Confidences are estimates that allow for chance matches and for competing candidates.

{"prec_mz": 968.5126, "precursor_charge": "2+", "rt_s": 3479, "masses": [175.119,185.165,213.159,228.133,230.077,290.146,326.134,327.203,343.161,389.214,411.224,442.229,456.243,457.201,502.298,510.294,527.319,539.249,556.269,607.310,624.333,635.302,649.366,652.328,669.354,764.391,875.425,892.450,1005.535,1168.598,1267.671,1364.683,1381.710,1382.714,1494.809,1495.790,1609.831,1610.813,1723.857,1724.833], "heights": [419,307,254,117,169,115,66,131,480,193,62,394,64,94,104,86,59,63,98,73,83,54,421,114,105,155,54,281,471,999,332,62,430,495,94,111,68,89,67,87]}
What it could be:
1. VLNDLNVYLQDFIVDR: 99%
Molecular formula: C88H138N22O27
Theoretical neutral mass: 1935.0102 Da
Mass error: +0.2 ppm
Matched intensity: 87%
Bond coverage: 14 of 15
Source protein: DNA phosphorothioation protein DptG (dptG, E2D682)
Species: Salmonella enterica
Observed mass: 1935.011 Da
Order not shown by the fragments: V1-L2
Assignments:
y9 1168.598
y11 13C 1382.714
int LND 343.161
y8 1005.535
y11 1381.710
y5 649.366
y1 175.119
b4 442.229
y10 1267.671
a2 185.165
y7 892.450
b2 213.159
y3 389.214
int ND 230.077
y6 764.391
b3 327.203
int LN 228.133
y2 290.146
b6-NH3 652.328
b6 669.354
y4 502.298
int NDLN 457.201
y13 1609.831
y14 1723.857
int LNDL 456.243
y11-NH3 1364.683
y7-NH3 875.425

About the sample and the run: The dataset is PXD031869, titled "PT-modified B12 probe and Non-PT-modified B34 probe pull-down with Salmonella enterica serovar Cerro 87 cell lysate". Material from Salmonella enterica subsp. enterica serovar Cerro was analysed. The sample: strain: Cerro 87; material: cell lysate pull-down; medium: LB; treatment: PT-modified DNA probe B12 pull-down. Peptides were generated by digestion with trypsin. Instrument = Q Exactive.